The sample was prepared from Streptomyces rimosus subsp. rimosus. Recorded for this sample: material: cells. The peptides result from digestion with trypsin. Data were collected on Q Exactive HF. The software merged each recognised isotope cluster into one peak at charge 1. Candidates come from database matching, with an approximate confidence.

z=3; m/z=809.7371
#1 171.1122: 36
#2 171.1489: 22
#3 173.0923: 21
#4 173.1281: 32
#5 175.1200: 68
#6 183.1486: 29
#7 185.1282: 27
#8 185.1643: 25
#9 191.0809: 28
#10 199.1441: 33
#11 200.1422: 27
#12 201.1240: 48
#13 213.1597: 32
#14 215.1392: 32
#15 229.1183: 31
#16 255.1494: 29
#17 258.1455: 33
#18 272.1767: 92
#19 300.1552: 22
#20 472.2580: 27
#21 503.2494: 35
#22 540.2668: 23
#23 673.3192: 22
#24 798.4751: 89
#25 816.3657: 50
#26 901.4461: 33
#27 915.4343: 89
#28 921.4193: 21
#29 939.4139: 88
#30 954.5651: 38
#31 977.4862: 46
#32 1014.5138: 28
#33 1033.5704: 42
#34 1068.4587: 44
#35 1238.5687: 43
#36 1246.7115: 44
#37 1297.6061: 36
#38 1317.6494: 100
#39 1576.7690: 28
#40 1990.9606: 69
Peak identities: 939.4139 [y8+], 175.1200 [y1+], 977.4862 [b10+], 1068.4587 [y9+], 1238.5687 [y11+], 503.2494 [y4+], 199.1441 [b2+], 472.2580 [b5+], 300.1552 [int. GEL], 171.1489 [a2+], 921.4193 [y8-H2O+]
Sequence: VVMAAVYGGELVGIEGTYDDVNR
Estimated probability: 0.90
Molecular formula: C106H167N27O36S | Theoretical neutral mass: 2426.1788 Da | Error: +4.4 ppm | Backbone bonds with an ion: 8 of 22 | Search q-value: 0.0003 | Taxon: Streptomyces rimosus | Observed mass: 2426.189 Da